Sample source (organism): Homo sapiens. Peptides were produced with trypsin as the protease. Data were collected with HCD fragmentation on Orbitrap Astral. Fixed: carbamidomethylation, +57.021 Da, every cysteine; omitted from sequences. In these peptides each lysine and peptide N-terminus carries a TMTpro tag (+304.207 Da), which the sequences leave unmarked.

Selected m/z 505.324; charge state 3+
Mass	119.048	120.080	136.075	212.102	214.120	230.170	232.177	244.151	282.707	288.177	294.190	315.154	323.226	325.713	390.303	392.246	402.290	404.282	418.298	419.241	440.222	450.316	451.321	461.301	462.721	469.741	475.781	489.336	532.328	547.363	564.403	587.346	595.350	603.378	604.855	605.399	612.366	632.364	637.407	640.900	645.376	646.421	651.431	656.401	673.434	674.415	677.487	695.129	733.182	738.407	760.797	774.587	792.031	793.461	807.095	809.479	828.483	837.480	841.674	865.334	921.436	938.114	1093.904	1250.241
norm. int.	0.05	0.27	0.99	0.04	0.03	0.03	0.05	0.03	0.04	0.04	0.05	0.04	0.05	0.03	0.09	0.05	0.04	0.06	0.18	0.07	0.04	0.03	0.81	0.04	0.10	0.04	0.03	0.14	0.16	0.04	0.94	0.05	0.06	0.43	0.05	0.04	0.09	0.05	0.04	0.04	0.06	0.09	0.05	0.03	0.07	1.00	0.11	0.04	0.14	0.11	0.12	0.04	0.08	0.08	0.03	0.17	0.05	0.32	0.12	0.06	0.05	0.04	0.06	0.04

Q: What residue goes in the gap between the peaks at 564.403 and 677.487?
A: The residue mass of leucine or isoleucine (L/I) is 113.084, which matches the gap of 113.084.

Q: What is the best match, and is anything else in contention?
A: IANAYIIK (99%)

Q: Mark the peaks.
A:
451.321,y1
564.403,y2
282.707,y2²⁺
677.487,y3
418.298,b1
489.336,b2
603.378,b3
674.415,b4
837.480,b5
656.401,b4-H2O
390.303,a1
646.421,a4
809.479,a5
136.075,imm. Y

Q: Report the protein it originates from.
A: Regulator of microtubule dynamics protein 1 (RMDN1, Q96DB5), residues 184 to 191.